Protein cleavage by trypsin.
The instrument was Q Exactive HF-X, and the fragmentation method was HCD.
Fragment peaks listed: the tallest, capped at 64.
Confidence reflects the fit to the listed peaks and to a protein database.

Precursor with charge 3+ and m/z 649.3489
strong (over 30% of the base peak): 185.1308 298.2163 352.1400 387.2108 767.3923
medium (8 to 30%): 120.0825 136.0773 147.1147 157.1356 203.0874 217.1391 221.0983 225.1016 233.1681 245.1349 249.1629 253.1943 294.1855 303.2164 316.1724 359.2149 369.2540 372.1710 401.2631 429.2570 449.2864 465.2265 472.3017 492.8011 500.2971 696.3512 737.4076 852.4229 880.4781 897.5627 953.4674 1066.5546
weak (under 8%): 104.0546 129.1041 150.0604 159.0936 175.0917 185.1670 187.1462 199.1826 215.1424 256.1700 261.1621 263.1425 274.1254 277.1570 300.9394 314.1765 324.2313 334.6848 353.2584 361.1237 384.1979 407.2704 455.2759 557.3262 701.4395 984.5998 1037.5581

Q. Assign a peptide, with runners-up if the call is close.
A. SHFPVGAALLTDNDTIFK (near certain)

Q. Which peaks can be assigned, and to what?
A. 120.08: F immonium, 129.10: y1-H2O, 147.11: y1, 225.10: b2, 256.17: int(AAL), 277.16: y2-NH3, 294.19: y2, 298.22: int(ALL), 369.25: int(AALL), 372.17: b3, 384.20: b8 2+, 407.27: y3, 696.35: b7, 767.39: b8, 852.42: y7, 880.48: b9, 953.47: y8, 1066.55: y9

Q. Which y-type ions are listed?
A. y1, y2, y3, y7, y8 and y9.

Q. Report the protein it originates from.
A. Cytidine deaminase (C122C_0946, A0A9Q3XVM9, Leuconostoc gasicomitatum), residues 33 to 50.

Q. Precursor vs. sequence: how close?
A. The mass error is +15.6 ppm, as the calculated m/z is 649.3388.